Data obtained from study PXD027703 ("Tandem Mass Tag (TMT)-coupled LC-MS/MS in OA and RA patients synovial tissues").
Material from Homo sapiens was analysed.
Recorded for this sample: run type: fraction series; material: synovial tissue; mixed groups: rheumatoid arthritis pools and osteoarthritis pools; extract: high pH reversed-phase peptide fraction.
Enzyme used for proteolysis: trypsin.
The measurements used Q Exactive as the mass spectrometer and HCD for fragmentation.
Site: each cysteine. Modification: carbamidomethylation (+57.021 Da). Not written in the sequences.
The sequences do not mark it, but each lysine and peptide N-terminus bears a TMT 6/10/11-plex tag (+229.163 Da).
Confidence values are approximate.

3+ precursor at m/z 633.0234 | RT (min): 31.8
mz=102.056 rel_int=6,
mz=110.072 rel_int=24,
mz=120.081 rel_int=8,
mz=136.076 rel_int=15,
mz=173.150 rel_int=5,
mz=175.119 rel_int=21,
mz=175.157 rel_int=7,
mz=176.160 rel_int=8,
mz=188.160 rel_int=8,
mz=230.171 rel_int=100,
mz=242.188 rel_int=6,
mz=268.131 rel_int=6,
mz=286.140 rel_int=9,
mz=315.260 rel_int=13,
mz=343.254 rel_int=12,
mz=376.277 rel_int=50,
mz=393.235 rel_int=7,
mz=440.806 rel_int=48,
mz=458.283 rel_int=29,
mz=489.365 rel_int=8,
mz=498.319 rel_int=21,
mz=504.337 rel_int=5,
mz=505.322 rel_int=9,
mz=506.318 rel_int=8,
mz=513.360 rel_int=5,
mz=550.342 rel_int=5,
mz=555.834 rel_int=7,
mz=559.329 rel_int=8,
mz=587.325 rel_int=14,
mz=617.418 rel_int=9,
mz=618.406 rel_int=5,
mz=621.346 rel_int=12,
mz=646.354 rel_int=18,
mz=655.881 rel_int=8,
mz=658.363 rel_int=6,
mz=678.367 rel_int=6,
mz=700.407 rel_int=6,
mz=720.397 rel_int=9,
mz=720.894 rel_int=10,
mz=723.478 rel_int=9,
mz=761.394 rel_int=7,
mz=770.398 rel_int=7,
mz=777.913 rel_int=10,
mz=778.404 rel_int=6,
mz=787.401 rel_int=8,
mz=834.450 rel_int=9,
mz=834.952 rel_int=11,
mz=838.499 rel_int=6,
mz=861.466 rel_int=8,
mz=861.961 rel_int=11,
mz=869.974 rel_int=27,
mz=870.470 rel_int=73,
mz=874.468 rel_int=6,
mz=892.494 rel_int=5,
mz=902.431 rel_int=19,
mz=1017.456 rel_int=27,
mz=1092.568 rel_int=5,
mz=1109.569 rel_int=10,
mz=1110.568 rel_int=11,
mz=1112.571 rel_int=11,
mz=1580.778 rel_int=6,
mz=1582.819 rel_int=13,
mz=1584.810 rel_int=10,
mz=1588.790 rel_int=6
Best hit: LDEAEDDFKK
P(correct): 99%
Other contenders: none
PTMs: only the fixed ones | Chemical formula: C76[13C]12H140N15[15N]3O27 | Explained intensity: 48% | Cleavages seen: 8 of 9 | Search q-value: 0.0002 | Source protein: DnaJ homolog subfamily C member 3 (DNAJC3, Q13217) | Residues: 121-130 | Organism: Homo sapiens
Labelled peaks:
mz=102.056 rel_int=6 annotation=imm E,
mz=110.072 rel_int=24 annotation=?,
mz=120.081 rel_int=8 annotation=imm F,
mz=136.076 rel_int=15 annotation=?,
mz=173.150 rel_int=5 annotation=?,
mz=175.119 rel_int=21 annotation=?,
mz=175.157 rel_int=7 annotation=?,
mz=176.160 rel_int=8 annotation=?,
mz=188.160 rel_int=8 annotation=?,
mz=230.171 rel_int=100 annotation=intact tag,
mz=242.188 rel_int=6 annotation=?,
mz=268.131 rel_int=6 annotation=?,
mz=286.140 rel_int=9 annotation=?,
mz=315.260 rel_int=13 annotation=a1,
mz=343.254 rel_int=12 annotation=b1,
mz=376.277 rel_int=50 annotation=y1,
mz=393.235 rel_int=7 annotation=?,
mz=440.806 rel_int=48 annotation=y3 2+,
mz=458.283 rel_int=29 annotation=b2,
mz=489.365 rel_int=8 annotation=?,
mz=498.319 rel_int=21 annotation=y4 2+,
mz=504.337 rel_int=5 annotation=?,
mz=505.322 rel_int=9 annotation=?,
mz=506.318 rel_int=8 annotation=?,
mz=513.360 rel_int=5 annotation=?,
mz=550.342 rel_int=5 annotation=?,
mz=555.834 rel_int=7 annotation=y5 2+,
mz=559.329 rel_int=8 annotation=a3,
mz=587.325 rel_int=14 annotation=b3,
mz=617.418 rel_int=9 annotation=?,
mz=618.406 rel_int=5 annotation=?,
mz=621.346 rel_int=12 annotation=?,
mz=646.354 rel_int=18 annotation=?,
mz=655.881 rel_int=8 annotation=y7 2+,
mz=658.363 rel_int=6 annotation=b4,
mz=678.367 rel_int=6 annotation=?,
mz=700.407 rel_int=6 annotation=?,
mz=720.397 rel_int=9 annotation=y8 2+,
mz=720.894 rel_int=10 annotation=y8 2+ isotope,
mz=723.478 rel_int=9 annotation=?,
mz=761.394 rel_int=7 annotation=b9 2+,
mz=770.398 rel_int=7 annotation=?,
mz=777.913 rel_int=10 annotation=y9 2+,
mz=778.404 rel_int=6 annotation=?,
mz=787.401 rel_int=8 annotation=b5,
mz=834.450 rel_int=9 annotation=?,
mz=834.952 rel_int=11 annotation=?,
mz=838.499 rel_int=6 annotation=?,
mz=861.466 rel_int=8 annotation=?,
mz=861.961 rel_int=11 annotation=?,
mz=869.974 rel_int=27 annotation=?,
mz=870.470 rel_int=73 annotation=?,
mz=874.468 rel_int=6 annotation=?,
mz=892.494 rel_int=5 annotation=?,
mz=902.431 rel_int=19 annotation=b6,
mz=1017.456 rel_int=27 annotation=b7,
mz=1092.568 rel_int=5 annotation=?,
mz=1109.569 rel_int=10 annotation=?,
mz=1110.568 rel_int=11 annotation=?,
mz=1112.571 rel_int=11 annotation=?,
mz=1580.778 rel_int=6 annotation=?,
mz=1582.819 rel_int=13 annotation=?,
mz=1584.810 rel_int=10 annotation=?,
mz=1588.790 rel_int=6 annotation=?